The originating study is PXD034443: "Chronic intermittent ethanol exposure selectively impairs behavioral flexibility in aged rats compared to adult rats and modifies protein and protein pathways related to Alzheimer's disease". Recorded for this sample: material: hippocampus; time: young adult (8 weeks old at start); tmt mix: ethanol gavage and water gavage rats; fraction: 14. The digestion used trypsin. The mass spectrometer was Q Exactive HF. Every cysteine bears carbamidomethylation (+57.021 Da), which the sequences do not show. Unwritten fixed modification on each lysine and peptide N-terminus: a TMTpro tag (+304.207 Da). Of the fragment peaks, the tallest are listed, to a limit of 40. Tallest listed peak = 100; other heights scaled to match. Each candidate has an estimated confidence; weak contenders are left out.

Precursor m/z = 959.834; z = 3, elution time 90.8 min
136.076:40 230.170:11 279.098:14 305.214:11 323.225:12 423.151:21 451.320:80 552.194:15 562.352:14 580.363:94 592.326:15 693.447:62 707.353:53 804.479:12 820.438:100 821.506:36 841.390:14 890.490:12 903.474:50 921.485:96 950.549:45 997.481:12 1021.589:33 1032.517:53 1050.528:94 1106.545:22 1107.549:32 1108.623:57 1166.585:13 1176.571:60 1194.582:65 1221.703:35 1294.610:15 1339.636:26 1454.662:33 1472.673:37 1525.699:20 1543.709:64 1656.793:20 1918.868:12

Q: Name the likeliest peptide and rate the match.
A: SAEDLTEGSYDAILSAEQLEK
Conf.: 99%

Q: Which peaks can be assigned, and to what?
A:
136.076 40 imm(Y)
230.170 11 unassigned
279.098 14 internal YD
305.214 11 intact tag
323.225 12 unassigned
423.151 21 internal GSYD
451.320 80 y1
552.194 15 unassigned
562.352 14 y2-H2O
580.363 94 y2
592.326 15 b3
693.447 62 y3
707.353 53 b4
804.479 12 y4-NH3
820.438 100 b5
821.506 36 y4
841.390 14 unassigned
890.490 12 unassigned
903.474 50 b6-H2O
921.485 96 b6
950.549 45 y5
997.481 12 unassigned
1021.589 33 y6
1032.517 53 b7-H2O
1050.528 94 b7
1106.545 22 unassigned
1107.549 32 b8
1108.623 57 y7
1166.585 13 a9
1176.571 60 b9-H2O
1194.582 65 b9
1221.703 35 y8
1294.610 15 unassigned
1339.636 26 b10-H2O
1454.662 33 b11-H2O
1472.673 37 b11
1525.699 20 b12-H2O
1543.709 64 b12
1656.793 20 b13
1918.868 12 unassigned

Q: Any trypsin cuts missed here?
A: No.

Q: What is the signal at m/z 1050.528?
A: The peak at m/z 1050.528 is b7: the first 7 residues (SAEDLTE), charge 1+.